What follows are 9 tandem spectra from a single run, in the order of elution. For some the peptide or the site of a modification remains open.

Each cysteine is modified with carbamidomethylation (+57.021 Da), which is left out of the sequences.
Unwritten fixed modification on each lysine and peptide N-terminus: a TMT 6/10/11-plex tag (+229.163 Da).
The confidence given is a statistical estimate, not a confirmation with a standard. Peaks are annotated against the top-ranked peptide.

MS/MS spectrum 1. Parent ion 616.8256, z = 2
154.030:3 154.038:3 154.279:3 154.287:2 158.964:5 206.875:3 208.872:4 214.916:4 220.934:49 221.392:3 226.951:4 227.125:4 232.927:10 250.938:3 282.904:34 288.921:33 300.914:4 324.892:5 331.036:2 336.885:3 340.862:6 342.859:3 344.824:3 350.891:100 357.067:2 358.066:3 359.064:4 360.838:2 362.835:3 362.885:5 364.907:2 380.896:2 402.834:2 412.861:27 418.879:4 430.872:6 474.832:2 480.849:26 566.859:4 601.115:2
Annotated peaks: nothing assigned
Matches: no reliable match

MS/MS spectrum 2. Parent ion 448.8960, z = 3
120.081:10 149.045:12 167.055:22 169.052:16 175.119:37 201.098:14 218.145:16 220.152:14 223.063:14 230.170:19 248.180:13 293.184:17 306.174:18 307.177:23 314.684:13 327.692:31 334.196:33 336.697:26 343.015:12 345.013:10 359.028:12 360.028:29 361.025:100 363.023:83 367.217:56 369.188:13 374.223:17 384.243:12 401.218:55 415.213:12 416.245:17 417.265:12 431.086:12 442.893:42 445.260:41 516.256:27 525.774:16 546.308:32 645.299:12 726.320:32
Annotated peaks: nothing assigned
Matches: no reliable match

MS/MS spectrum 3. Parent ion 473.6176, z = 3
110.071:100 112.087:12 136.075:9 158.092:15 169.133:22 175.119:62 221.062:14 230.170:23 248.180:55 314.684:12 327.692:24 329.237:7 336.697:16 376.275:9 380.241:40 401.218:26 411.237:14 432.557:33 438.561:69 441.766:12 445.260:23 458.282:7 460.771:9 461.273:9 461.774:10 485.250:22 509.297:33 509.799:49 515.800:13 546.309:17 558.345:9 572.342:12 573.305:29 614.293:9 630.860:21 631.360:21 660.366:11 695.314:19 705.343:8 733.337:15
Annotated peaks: 112.087 (imm R-NH3) | 158.092 (y1-NH3+) | 175.119 (y1+) | 230.170 (whole tag) | 380.241 (b3++) | 515.800 (b6++) | 572.342 (b7++) | 660.366 (y6+)
Matches:
* KGDSPSITR (moderate, 65%)
* none of these (very weak, 35%)

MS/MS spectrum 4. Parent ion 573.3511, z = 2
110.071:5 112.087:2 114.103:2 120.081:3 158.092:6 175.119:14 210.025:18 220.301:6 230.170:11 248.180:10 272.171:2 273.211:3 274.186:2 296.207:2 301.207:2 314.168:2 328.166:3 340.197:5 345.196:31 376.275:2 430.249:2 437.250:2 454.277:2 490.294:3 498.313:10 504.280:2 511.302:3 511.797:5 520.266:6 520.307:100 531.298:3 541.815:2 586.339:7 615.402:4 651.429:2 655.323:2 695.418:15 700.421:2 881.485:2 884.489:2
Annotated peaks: nothing assigned
Matches: unidentified

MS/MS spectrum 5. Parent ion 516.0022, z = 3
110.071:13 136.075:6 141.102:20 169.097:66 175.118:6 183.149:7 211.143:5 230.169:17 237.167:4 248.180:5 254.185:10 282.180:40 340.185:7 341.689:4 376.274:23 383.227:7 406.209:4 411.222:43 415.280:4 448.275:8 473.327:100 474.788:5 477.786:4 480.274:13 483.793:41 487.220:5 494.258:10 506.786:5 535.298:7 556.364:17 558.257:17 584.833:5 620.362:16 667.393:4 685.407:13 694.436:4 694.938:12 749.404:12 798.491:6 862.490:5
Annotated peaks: 230.169 (whole tag) | 376.274 (y1+) | 415.280 (a2+) | 556.364 (b3+) | 667.393 (b4-H2O+) | 685.407 (b4+)
Matches:
* NVLEKAGK (weak, 45%)
* none of these (weak, 55%)

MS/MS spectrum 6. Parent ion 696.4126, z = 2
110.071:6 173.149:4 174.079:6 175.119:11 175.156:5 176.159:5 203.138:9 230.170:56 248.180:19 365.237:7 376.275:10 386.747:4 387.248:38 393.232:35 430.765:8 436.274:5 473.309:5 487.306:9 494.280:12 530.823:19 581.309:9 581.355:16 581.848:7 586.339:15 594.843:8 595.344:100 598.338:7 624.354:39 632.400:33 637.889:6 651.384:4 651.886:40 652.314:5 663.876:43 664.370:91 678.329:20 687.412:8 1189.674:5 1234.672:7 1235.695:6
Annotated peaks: 203.138 (y2+) | 230.170 (whole tag) | 430.765 (b4++) | 487.306 (b5++) | 530.823 (b6++) | 586.339 (b7-H2O++) | 595.344 (b7++) | 651.886 (b8++) | 1189.674 (b7+)
Matches:
* KADSLSELA (moderate, 65%)
* none of these (very weak, 35%)

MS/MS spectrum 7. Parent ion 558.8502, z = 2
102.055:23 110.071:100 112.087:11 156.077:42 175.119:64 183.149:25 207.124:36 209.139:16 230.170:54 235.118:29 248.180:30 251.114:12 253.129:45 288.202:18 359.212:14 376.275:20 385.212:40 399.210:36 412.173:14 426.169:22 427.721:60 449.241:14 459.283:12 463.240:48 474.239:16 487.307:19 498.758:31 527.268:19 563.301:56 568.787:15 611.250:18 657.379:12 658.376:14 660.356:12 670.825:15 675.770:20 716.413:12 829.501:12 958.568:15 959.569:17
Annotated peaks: 112.087 (imm R-NH3) | 175.119 (y1+) | 230.170 (whole tag) | 288.202 (y2+) | 716.413 (b5+) | 829.501 (b6+)
Matches:
* ASINTLIR (weak, 50%)
* none of these (weak, 50%)

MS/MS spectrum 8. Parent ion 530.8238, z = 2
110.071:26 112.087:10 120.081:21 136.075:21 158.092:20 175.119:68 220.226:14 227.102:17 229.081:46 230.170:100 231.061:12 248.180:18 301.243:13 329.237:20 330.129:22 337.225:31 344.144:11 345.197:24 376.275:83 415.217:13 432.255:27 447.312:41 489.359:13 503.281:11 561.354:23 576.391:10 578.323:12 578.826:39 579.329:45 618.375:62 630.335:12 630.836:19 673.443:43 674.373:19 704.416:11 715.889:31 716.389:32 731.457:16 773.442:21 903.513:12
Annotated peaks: 112.087 (imm R-NH3) | 158.092 (y1-NH3+) | 175.119 (y1+) | 230.170 (whole tag) | 674.373 (b4+) | 773.442 (b5+)
Matches:
* EIMAVIR (weak, 50%)
* none of these (weak, 50%)

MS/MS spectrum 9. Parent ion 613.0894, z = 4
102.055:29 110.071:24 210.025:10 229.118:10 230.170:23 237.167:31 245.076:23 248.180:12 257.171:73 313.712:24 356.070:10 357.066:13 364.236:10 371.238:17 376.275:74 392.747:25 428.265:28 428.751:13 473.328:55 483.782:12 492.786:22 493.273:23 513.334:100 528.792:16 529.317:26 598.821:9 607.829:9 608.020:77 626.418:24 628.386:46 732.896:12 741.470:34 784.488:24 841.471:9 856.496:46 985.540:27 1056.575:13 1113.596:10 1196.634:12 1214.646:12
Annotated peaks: 102.055 (imm E) | 110.071 (imm H) | 230.170 (whole tag) | 376.275 (y1+) | 628.386 (b4+)
Matches:
* STPLVQEVHIAAGHMLCK (weak, 45%)
* none of these (weak, 55%)
Probably mixed in: AIDVIDEAGTLHK, charge 3, m/z 614.03; its peaks: 513.334 (y2+) | 529.317 (b3+) | 626.418 (y3+) | 741.470 (b5+) | 784.488 (y5+) | 856.496 (b6+) | 985.540 (b7+) | 1056.575 (b8+) | 1113.596 (b9+) | 1214.646 (b10+)

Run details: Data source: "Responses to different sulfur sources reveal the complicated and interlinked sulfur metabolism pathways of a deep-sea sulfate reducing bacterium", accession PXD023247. The sample was obtained from Oceanidesulfovibrio marinus. Proteolytic enzyme: trypsin. The spectra come from Q Exactive Plus, and fragmentation was by HCD.